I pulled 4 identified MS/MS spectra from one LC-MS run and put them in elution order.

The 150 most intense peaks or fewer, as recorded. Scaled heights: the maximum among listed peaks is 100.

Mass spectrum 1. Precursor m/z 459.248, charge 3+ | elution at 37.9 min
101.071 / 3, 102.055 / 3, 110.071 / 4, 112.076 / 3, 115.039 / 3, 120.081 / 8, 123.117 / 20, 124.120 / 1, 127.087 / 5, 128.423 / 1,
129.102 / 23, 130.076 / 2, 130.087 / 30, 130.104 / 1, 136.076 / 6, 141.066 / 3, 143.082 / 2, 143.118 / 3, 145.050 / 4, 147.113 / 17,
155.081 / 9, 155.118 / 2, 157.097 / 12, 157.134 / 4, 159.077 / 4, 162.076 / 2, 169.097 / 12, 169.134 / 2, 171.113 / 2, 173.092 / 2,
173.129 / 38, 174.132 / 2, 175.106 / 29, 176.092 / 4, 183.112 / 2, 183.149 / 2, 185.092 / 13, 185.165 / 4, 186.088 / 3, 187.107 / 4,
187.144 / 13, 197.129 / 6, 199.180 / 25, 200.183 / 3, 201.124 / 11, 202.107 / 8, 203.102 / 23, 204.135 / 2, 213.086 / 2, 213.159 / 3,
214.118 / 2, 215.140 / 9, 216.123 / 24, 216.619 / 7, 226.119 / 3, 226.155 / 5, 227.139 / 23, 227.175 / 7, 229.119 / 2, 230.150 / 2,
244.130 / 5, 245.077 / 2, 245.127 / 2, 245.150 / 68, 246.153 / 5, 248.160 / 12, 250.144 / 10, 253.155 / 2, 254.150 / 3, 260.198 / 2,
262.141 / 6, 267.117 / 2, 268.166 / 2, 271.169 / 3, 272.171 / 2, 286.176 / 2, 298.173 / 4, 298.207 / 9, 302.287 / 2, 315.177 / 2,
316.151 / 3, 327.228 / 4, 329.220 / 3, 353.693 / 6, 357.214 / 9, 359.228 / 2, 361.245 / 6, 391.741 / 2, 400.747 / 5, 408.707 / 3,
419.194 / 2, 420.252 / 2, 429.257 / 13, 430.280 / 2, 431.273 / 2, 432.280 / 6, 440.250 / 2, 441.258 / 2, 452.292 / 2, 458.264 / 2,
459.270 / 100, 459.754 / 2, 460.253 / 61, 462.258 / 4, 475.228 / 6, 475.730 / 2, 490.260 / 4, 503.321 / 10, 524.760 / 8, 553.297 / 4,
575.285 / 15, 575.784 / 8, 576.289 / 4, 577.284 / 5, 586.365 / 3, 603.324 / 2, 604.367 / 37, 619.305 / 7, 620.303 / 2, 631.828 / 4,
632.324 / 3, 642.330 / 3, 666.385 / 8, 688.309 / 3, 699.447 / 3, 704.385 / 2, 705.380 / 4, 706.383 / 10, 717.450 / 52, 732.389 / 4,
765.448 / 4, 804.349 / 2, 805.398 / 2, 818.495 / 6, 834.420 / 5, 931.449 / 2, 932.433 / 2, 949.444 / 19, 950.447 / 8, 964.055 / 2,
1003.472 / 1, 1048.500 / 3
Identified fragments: [(102.06, "E immonium"), (129.10, "y1-H2O"), (130.09, "y1-NH3"), (130.10, "y1-H2O 13C"), (147.11, "y1"), (199.18, "a2"), (200.18, "a2 13C"), (227.18, "b2"), (244.13, "y2-H2O"), (262.14, "y2"), (316.15, "internal TVD"), (357.21, "y3-H2O"), (408.71, "y7-H2O²⁺"), (462.26, "y4"), (475.23, "y8²⁺"), (475.73, "y8²⁺ 13C"), (524.76, "y9²⁺"), (575.29, "y10²⁺"), (575.78, "y10²⁺ 13C"), (576.29, "y10²⁺ 13C2"), (577.28, "y5"), (631.83, "y11²⁺"), (632.32, "y11²⁺ 13C"), (705.38, "y6"), (834.42, "y7"), (931.45, "y8-H2O"), (932.43, "y8-NH3"), (949.44, "y8"), (950.45, "y8 13C"), (1048.50, "y9")]
Candidates, best first:
1. IITVDEKDSLDK 99%

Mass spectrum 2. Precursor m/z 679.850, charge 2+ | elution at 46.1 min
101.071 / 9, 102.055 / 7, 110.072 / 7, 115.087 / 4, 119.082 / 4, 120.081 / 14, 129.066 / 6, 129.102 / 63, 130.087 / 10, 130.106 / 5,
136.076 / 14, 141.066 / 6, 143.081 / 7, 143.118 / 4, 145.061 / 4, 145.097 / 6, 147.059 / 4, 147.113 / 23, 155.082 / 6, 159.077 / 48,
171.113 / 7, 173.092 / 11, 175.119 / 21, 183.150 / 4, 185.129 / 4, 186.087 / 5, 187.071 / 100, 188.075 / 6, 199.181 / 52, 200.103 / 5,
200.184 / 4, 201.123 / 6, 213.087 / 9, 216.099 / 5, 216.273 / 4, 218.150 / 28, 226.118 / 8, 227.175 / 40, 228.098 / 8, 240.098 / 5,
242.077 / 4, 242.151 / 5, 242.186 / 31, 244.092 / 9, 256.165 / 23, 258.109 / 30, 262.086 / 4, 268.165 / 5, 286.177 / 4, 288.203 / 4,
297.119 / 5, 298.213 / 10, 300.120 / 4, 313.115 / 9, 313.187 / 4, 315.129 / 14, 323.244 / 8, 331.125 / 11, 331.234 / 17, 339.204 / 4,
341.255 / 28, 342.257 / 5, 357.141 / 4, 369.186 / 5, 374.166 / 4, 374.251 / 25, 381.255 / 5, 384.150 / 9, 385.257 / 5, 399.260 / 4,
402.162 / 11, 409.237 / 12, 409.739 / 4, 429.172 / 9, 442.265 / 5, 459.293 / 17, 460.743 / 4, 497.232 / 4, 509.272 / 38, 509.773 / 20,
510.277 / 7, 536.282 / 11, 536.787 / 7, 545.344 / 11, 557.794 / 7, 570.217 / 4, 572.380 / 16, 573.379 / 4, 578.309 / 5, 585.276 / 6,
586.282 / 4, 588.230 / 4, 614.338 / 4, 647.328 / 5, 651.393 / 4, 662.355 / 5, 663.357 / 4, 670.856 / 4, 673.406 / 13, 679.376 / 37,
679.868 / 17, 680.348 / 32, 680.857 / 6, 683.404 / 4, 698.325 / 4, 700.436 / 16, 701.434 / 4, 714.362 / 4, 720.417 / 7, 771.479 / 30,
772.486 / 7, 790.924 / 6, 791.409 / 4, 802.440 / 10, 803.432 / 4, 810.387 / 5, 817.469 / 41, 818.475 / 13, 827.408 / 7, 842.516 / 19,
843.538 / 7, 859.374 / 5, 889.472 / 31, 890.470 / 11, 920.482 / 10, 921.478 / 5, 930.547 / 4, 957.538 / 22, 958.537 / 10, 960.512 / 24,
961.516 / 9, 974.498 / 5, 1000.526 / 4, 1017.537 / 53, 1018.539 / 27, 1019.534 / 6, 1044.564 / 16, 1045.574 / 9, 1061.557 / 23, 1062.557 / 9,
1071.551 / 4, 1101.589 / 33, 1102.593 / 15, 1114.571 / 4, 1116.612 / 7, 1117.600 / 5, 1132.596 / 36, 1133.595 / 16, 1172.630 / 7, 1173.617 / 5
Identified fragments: [(101.07, "Q immonium"), (129.10, "y1-H2O"), (130.09, "y1-NH3"), (130.11, "y1-H2O 13C"), (147.11, "y1"), (159.08, "a2"), (187.07, "b2"), (188.08, "b2 13C"), (200.10, "internal AAG"), (201.12, "y2-NH3"), (216.10, "internal AGS"), (218.15, "y2"), (240.10, "b3-H2O"), (258.11, "b3"), (297.12, "b4-H2O"), (313.19, "internal AQL"), (315.13, "b4"), (331.13, "internal AGSD"), (331.23, "y3"), (374.17, "a5"), (384.15, "b5-H2O"), (402.16, "b5"), (442.27, "y4-NH3"), (459.29, "y4"), (570.22, "b7-H2O"), (572.38, "y5"), (573.38, "y5 13C"), (578.31, "y12-NH3²⁺"), (588.23, "b7"), (683.40, "y6-NH3"), (700.44, "y6"), (701.43, "y6 13C"), (771.48, "y7"), (772.49, "y7 13C"), (842.52, "y8"), (957.54, "y9"), (958.54, "y9 13C"), (1044.56, "y10"), (1045.57, "y10 13C"), (1101.59, "y11"), (1102.59, "y11 13C"), (1172.63, "y12")]
Candidates, best first:
1. DAAGSDAAQLQIAK 99%
Probably mixed in: LLATASEQGTVIR, charge 2, m/z 679.88; its peaks: y1 175.12, b2 227.18, y2 288.20, b3 298.21, b4 399.26, y5 545.34, y7 802.44, y8 889.47, y9 960.51, y10 1061.56, y11 1132.60

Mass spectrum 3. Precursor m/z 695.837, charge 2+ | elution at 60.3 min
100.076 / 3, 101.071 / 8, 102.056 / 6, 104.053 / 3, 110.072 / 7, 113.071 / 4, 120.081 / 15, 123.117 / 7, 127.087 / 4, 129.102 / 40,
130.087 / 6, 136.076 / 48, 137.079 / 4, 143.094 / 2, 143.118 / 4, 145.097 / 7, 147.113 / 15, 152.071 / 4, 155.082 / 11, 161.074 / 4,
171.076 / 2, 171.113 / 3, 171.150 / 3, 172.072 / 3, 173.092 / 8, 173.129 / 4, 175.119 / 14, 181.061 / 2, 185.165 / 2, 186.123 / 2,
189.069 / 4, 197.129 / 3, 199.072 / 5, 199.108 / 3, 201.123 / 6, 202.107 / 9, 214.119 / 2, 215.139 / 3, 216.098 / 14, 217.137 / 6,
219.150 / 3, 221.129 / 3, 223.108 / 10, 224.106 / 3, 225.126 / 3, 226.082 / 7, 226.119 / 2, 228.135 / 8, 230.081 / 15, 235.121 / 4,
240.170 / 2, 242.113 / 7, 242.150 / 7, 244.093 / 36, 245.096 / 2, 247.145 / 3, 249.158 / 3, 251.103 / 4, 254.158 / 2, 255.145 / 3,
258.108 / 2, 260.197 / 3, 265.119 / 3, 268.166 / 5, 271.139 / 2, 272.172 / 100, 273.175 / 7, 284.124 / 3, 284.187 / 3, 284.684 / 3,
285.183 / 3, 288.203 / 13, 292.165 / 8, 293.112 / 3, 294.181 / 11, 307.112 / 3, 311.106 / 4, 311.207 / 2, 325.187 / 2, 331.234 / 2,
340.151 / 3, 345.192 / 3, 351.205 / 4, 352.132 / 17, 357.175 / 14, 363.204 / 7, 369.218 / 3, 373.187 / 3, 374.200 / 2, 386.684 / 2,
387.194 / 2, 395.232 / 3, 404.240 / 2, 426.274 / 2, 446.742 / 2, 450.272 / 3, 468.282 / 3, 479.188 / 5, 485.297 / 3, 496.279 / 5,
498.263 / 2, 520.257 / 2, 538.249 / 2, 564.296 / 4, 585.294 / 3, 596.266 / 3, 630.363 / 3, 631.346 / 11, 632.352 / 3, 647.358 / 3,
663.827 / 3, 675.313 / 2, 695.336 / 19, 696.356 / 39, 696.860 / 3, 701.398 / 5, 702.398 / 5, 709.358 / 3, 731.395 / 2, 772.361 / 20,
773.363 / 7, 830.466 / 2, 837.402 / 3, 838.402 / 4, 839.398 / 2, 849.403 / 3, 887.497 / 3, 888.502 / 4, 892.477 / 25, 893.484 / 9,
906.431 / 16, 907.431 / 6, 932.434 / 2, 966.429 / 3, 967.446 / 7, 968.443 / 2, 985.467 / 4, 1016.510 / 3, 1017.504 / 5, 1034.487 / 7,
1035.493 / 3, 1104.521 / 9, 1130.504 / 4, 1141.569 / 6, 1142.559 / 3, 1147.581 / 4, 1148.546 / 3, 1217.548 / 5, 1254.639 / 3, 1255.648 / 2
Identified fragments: [(101.07, "Q immonium"), (102.06, "E immonium"), (120.08, "F immonium"), (175.12, "y1"), (216.10, "a2"), (226.08, "b2-H2O"), (244.09, "b2"), (245.10, "b2 13C"), (255.15, "y2-NH3"), (272.17, "y2"), (273.18, "y2 13C"), (340.15, "b3-NH3"), (357.18, "b3"), (387.19, "y3"), (647.36, "y5"), (849.40, "y7"), (906.43, "y8"), (907.43, "y8 13C"), (1034.49, "y9"), (1035.49, "y9 13C"), (1147.58, "y10")]
Candidates, best first:
1. NELQGSDLFDPR 98%
Probably mixed in: YKAPGITVIGVNVPHEDFK, charge 3, m/z 695.38; its peaks: y1 147.11, b2 292.17, y2 294.18, b3 363.20, y4 538.25, b6 630.36, y5 675.31, y6 772.36, y8 985.47, y10 1141.57

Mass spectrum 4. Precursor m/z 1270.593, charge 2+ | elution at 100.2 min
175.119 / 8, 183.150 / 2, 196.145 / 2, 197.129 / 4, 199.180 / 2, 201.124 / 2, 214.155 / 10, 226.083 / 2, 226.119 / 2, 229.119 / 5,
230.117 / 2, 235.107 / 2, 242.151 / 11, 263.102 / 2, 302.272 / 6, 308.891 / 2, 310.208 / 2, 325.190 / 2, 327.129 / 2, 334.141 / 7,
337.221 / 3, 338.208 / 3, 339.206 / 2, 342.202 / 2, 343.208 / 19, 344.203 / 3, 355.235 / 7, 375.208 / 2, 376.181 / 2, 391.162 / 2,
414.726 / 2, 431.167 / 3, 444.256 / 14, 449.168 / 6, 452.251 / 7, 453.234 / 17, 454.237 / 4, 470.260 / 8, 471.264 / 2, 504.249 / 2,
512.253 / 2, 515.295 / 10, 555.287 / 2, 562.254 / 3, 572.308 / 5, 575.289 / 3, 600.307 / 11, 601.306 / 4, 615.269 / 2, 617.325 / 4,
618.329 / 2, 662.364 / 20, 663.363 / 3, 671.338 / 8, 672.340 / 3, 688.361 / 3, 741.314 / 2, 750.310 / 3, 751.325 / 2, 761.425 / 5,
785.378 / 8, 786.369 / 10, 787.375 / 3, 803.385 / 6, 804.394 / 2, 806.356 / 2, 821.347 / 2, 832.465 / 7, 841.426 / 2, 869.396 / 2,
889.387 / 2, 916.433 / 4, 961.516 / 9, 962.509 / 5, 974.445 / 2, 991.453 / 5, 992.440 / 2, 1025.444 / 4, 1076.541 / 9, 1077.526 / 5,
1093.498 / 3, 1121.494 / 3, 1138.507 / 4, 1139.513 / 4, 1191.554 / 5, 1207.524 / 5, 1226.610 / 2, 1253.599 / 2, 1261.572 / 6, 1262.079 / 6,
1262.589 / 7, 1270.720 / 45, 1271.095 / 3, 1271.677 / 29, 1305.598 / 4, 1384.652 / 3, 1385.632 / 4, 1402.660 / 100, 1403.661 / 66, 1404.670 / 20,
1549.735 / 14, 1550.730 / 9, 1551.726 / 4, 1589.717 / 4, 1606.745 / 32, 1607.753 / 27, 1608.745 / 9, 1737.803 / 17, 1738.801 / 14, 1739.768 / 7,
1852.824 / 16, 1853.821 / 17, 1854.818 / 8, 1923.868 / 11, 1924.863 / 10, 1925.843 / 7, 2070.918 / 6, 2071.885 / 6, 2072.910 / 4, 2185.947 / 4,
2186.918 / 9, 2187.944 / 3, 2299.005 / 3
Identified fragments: [(175.12, "y1"), (201.12, "internal LD-CO"), (214.16, "a2"), (229.12, "internal LD"), (235.11, "internal DF-CO"), (242.15, "b2"), (263.10, "internal DF"), (327.13, "internal PND"), (334.14, "internal DFA"), (337.22, "b3-H2O"), (338.21, "b3-NH3"), (342.20, "internal LLD"), (343.21, "y3"), (355.24, "b3"), (444.26, "y4"), (449.17, "internal DFAD"), (452.25, "b4-H2O"), (453.23, "b4-NH3"), (454.24, "b4-NH3 13C"), (470.26, "b4"), (471.26, "b4 13C"), (515.30, "y5"), (600.31, "b5-NH3"), (601.31, "b5-NH3 13C"), (617.33, "b5"), (618.33, "b5 13C"), (662.36, "y6"), (663.36, "y6 13C"), (671.34, "b6-NH3"), (672.34, "b6-NH3 13C"), (688.36, "b6"), (761.43, "y7"), (785.38, "b7-H2O"), (786.37, "b7-NH3"), (787.38, "b7-NH3 13C"), (803.39, "b7"), (804.39, "b7 13C"), (832.47, "y8"), (869.40, "y16²⁺"), (916.43, "b8-H2O"), (961.52, "y9"), (974.45, "b9-NH3"), (991.45, "b9"), (1076.54, "y10"), (1093.50, "y20²⁺"), (1121.49, "b10-NH3"), (1138.51, "b10"), (1139.51, "b10 13C"), (1191.55, "y11"), (1261.57, "precursor-H2O²⁺"), (1262.08, "precursor-H2O²⁺ 13C"), (1262.59, "precursor-H2O²⁺ 13C2"), (1305.60, "y12"), (1384.65, "y13-H2O"), (1385.63, "y13-NH3"), (1402.66, "y13"), (1403.66, "y13 13C"), (1404.67, "y13 13C2"), (1549.74, "y14"), (1550.73, "y14 13C"), (1551.73, "y14 13C2"), (1589.72, "y15-NH3"), (1606.75, "y15"), (1607.75, "y15 13C"), (1608.75, "y15 13C2"), (1737.80, "y16"), (1738.80, "y16 13C"), (1852.82, "y17"), (1853.82, "y17 13C"), (1854.82, "y17 13C2"), (1923.87, "y18"), (1924.86, "y18 13C"), (2070.92, "y19"), (2185.95, "y20"), (2299.01, "y21")]
Candidates, best first:
1. QLLDFADMGFPNDDEAVFATPAR 99%

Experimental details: Biological source: Ectocarpus siliculosus. The protease used was trypsin. Spectra from Q Exactive HF-X, fragmentation method HCD.